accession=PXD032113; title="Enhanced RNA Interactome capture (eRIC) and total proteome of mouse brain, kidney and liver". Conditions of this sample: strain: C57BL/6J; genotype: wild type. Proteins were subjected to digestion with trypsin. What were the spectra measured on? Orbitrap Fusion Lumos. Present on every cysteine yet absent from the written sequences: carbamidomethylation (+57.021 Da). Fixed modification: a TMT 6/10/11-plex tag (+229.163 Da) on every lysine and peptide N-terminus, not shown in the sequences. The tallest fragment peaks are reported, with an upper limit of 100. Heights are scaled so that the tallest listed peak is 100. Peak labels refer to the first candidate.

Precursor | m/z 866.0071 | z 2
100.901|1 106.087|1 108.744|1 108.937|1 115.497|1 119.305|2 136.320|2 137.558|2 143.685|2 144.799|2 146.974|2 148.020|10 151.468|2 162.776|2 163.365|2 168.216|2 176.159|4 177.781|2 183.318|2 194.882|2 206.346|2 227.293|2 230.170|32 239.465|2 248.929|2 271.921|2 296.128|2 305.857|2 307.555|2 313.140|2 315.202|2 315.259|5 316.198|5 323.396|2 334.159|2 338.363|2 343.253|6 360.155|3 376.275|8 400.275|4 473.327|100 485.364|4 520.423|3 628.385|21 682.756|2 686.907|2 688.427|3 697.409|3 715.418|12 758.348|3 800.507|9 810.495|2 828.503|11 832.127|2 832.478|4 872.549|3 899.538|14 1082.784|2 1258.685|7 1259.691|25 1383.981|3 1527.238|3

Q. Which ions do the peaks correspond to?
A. 376.275: y1 +K, 473.327: y2 +P, 832.478: y5 +PFD, 343.253: b1 +L, 400.275: b2 +G, 628.385: b4 +LD, 715.418: b5 +S, 828.503: b6 +L, 899.538: b7 +A, 1258.685: b10 +PFD, 697.409: b5-H2O, 810.495: b6-H2O, 315.259: a1, 485.364: a3, 800.507: a6, 360.155: internal PFD, 230.170: cleaved tag

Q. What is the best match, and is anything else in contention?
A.
* LGLDSLAPFDPK (0.99)